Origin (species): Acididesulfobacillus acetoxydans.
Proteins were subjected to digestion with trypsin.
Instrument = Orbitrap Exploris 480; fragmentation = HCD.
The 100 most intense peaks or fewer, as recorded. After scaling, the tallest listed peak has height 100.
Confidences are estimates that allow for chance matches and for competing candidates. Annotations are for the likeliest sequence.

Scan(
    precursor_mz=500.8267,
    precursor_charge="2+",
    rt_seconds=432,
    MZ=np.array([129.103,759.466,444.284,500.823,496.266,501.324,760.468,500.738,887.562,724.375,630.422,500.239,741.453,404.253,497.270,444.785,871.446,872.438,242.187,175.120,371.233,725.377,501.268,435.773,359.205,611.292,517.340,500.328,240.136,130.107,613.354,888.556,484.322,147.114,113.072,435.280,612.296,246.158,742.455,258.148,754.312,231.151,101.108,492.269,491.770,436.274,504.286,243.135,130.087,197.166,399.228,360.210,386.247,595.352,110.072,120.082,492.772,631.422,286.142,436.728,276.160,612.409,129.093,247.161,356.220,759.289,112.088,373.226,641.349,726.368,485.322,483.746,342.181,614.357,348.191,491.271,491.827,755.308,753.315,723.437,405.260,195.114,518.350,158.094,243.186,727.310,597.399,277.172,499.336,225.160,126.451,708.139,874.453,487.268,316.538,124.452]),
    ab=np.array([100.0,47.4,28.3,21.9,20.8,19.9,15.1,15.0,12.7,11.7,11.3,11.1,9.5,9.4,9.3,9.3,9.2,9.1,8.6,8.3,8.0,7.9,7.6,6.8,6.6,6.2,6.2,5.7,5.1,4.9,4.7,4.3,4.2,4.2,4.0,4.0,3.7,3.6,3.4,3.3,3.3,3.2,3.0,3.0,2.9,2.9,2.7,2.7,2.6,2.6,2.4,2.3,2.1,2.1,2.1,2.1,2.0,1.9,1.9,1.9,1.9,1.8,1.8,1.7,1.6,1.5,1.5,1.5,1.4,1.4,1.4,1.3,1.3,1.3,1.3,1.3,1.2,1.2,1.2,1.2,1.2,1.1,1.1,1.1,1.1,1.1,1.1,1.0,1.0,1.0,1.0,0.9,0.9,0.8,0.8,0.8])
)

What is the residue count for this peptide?
8 residues long.

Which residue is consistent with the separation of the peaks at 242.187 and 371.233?
The spacing comes out at 129.046. That corresponds to glutamate (E), residue mass 129.043.

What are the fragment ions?
101.108 = immonium K; 129.103 = y1-H2O; 130.087 = y1-NH3; 130.107 = y1-H2O M+1; 147.114 = y1; 225.160 = b2-NH3; 242.187 = b2; 243.135 = int. EL; 258.148 = y2-H2O; 276.160 = y2; 356.220 = int. ELI; 371.233 = b3; 386.247 = y3-H2O; 404.253 = y3; 405.260 = y3 M+1; 435.280 = y7-H2O^2; 435.773 = y7-NH3^2; 436.274 = y7-NH3^2 M+1; 444.284 = y7^2; 444.785 = y7^2 M+1; 484.322 = b4; 485.322 = b4 M+1; 491.827 = precursor-H2O^2; 517.340 = y4; 597.399 = b5; 612.409 = y5-H2O; 630.422 = y5; 631.422 = y5 M+1; 741.453 = y6-H2O; 742.455 = y6-H2O M+1; 759.466 = y6; 760.468 = y6 M+1; 887.562 = y7

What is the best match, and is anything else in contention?
IKELIKEK (prob. 0.99)
Further peaks fit a co-eluting peptide: KFLDHPSR [z=2] - 175.120 = y1; 359.205 = y3; 496.266 = y4; 504.286 = b4; 611.292 = y5; 641.349 = b5; 724.375 = y6; 871.446 = y7